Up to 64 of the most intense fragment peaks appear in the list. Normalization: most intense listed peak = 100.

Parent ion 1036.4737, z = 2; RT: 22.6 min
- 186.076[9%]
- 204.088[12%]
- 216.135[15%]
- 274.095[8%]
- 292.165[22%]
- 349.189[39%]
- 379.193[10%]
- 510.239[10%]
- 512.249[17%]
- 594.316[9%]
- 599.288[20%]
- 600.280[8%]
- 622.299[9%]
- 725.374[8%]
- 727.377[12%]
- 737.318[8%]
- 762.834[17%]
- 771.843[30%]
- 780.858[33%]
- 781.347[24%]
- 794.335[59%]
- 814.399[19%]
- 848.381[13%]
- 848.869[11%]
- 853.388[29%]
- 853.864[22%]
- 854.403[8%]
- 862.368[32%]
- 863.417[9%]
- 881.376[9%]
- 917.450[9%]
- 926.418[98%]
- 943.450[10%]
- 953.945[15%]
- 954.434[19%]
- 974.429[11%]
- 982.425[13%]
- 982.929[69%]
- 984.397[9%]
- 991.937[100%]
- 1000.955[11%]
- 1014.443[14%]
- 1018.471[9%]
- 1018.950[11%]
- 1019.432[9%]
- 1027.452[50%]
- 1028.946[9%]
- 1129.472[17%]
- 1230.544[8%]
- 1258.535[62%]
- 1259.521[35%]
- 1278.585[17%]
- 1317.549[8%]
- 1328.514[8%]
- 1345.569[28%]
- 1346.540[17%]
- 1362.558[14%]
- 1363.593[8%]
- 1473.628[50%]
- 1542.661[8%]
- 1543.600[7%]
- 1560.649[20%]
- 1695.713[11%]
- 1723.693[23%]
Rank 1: TSYNRGDSTFESKSYKMA (firm, 99%)
Modifications: none | Calculated mass: 2070.9317 Da | Mass error: +0.6 ppm | Matched intensity: 69% | Bond coverage: 12 of 17 | Source protein: Fibrinogen alpha chain (FGA, P02671) | Protein positions: 587-604 | Measured neutral mass: 2070.933 Da | Order not fixed by the main ion series: T1-R5, G6-D7
Fragment annotation: 216.14 -> SK internal | 292.17 -> YK internal | 349.19 -> y3 | 379.19 -> KSY internal | 510.24 -> SYKM internal | 512.25 -> y4 | 599.29 -> y5 | 622.30 -> b5 | 727.38 -> y6 | 737.32 -> b13++ | 771.84 -> b14-H2O++ | 780.86 -> b14++ | 794.34 -> b7 | 814.40 -> y7 | 853.39 -> b15-H2O++ | 853.86 -> b15-NH3++ | 862.37 -> b15++ | 881.38 -> b8 | 926.42 -> b16++ | 943.45 -> y8 | 982.43 -> b9 | 982.93 -> b17-H2O++ | 991.94 -> b17++ | 1027.45 -> precursor-H2O++ | 1129.47 -> b10 | 1258.54 -> b11 | 1278.59 -> y11 | 1328.51 -> b12-NH3 | 1345.57 -> b12 | 1473.63 -> b13 | 1542.66 -> b14-H2O

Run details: Material from Homo sapiens was analysed. Healthy donors gave serum before a meal and 3, 5, 7 and 9 h after a meal to follow how microbiota-derived (non-human) peptides in the bloodstream change over time after food intake. Serum peptidomes were searched against a combined human and human-microbiota protein database. The workflow contained no protease digestion step. The experiment used Q Exactive HF as its mass spectrometer.